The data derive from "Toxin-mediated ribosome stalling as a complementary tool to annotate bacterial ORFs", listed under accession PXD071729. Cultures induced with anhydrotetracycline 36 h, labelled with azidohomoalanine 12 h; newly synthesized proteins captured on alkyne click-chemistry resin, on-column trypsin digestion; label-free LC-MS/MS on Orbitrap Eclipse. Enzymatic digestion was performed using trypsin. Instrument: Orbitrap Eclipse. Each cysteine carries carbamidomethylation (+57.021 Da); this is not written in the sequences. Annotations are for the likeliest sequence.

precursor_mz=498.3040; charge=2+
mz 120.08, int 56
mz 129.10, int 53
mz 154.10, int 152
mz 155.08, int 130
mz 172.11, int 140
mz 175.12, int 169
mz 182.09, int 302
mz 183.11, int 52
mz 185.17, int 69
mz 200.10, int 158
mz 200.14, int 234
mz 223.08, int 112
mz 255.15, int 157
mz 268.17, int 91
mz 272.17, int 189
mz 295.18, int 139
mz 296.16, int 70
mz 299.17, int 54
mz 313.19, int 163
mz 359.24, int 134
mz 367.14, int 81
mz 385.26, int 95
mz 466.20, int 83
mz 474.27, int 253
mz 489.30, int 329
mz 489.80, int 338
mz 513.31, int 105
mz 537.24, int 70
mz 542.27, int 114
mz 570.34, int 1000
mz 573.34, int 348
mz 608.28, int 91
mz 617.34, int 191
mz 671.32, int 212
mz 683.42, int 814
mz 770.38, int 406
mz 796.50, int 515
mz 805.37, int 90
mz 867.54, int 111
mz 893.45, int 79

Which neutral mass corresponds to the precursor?
It comes to 994.593 Da, via (m/z − 1.00728) × 2.

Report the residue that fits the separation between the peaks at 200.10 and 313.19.
The spacing of 113.09 matches leucine or isoleucine (L/I), whose residue mass is 113.08.

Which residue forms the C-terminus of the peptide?
R, arginine.

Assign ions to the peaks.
[(175.12, "y1 +R"), (272.17, "y2 +P"), (385.26, "y3 +L"), (513.31, "y4 +Q"), (570.34, "y5 +G"), (683.42, "y6 +L"), (796.50, "y7 +I"), (867.54, "y8 +A"), (200.10, "b2 +QA"), (313.19, "b3 +I"), (255.15, "y2-NH3"), (182.09, "b2-H2O"), (295.18, "b3-H2O"), (296.16, "b3-NH3"), (172.11, "a2"), (489.30, "prec-H2O++"), (299.17, "int LGQ"), (489.80, "prec-H2O++ isotope")]

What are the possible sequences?
QAILGQLPR [very strong]
Probably mixed in: DNHVAAAGSVVDALR/3 at m/z 498.93, with y3 359.24, b3 367.14, b4 466.20, y4 474.27, b5 537.24, y5 573.34, b6 608.28